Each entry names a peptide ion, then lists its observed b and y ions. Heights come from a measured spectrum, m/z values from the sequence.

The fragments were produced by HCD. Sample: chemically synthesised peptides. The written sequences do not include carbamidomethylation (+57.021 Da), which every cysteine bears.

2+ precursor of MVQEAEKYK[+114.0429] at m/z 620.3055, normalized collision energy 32
231.116 54 b2
261.156 62 y1
359.175 39 b3
424.219 72 y2
488.217 20 b4
505.251 14 y7++
552.314 72 y3
681.357 58 y4
752.394 99 y5
881.436 100 y6
979.455 9 b8
1009.495 56 y7
1108.563 12 y8

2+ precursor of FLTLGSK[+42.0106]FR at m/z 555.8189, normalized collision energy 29
175.119 4 y1
261.160 36 b2
322.187 4 y2
362.207 18 b3
375.219 5 y6++
425.743 6 y7++
482.285 1 y8++
492.293 5 y3
579.325 13 y4
636.346 94 y5
749.430 36 y6
850.478 100 y7
963.562 8 y8

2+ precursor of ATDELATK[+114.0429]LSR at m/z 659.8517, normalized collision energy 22
173.092 8 b2
175.119 15 y1
262.151 33 y2
288.119 6 b3
375.235 25 y3
417.162 28 b4
451.775 2 y7++
516.296 6 y8++
530.246 31 b5
573.809 41 y9++
601.283 23 b6
617.373 23 y4
624.333 11 y10++
702.330 10 b7
718.421 64 y5
789.458 100 y6
902.542 40 y7
944.468 16 b8
1031.584 12 y8
1057.552 20 b9
1144.584 11 b10
1146.611 16 y9

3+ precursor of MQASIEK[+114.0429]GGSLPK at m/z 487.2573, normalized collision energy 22
147.113 3 y1
244.166 23 y2
260.106 33 b2
331.143 7 b3
357.250 2 y3
400.735 26 y7++
418.175 5 b4
444.282 2 y4
451.724 16 b7++
465.256 14 y8++
480.234 2 b8++
501.303 12 y5
521.798 6 y9++
531.260 5 b5
558.325 45 y6
565.314 15 y10++
600.833 100 y11++
657.330 3 b12++
660.302 8 b6
664.862 30 y12++
800.462 9 y7
929.505 5 y8

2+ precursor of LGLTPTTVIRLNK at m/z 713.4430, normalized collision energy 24
284.197 17 b3
385.245 42 b4
521.324 58 y9++
571.848 42 y10++
628.390 8 y11++
643.425 8 y5
1041.641 100 y9

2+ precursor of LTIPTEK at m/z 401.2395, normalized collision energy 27
147.113 3 y1
215.139 26 b2
237.632 3 y4++
276.155 8 y2
294.174 3 y5++
377.203 7 y3
474.256 100 y4
587.340 50 y5
688.388 36 y6

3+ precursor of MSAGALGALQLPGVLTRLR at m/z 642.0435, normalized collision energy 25
219.080 9 b2
290.117 3 b3
347.138 3 b4
418.175 6 b5
456.293 2 y8++
512.835 3 y9++
531.260 5 b6
576.864 7 y10++
633.406 14 y11++
668.925 15 y12++
697.436 100 y13++
753.978 64 y14++
789.496 19 y15++
818.007 53 y16++
853.525 62 y17++
897.041 52 y18++

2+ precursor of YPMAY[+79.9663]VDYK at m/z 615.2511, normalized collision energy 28
147.113 8 y1
261.123 13 b2
310.176 52 y2
392.164 3 b3
425.203 3 y3
463.201 3 b4
485.193 4 y7++
524.271 4 y4
533.719 100 y8++
706.231 4 b5
767.301 8 y5
805.299 2 b6
838.338 33 y6
920.326 24 b7
969.379 45 y7
1066.432 14 y8

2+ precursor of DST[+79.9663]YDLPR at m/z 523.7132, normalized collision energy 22
175.119 4 y1
203.066 34 b2
272.172 53 y2
332.177 12 y5++
384.080 23 b3
385.256 36 y3
422.684 2 y6++
500.283 100 y4
547.144 4 b4
662.171 19 b5
663.346 58 y5
775.255 3 b6
844.360 21 y6

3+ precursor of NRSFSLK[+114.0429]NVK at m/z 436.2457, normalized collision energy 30
147.113 84 y1
246.181 24 y2
271.151 20 b2
296.646 11 b5++
358.183 54 b3
360.224 95 y3
474.257 20 b7++
505.252 66 b4
592.284 100 b5
596.844 52 y9++
602.362 60 y4
705.368 35 b6
715.446 22 y5
802.478 15 y6

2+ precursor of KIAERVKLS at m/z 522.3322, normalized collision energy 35
106.050 8 y1
219.134 11 y2
242.186 9 b2
313.223 1 b3
347.229 4 y3
349.221 3 b6++
413.269 16 b7++
458.285 5 y8++
469.811 39 b8++
598.367 3 b5
602.398 7 y5
697.436 20 b6
731.441 9 y6
802.478 100 y7
825.531 12 b7
915.562 46 y8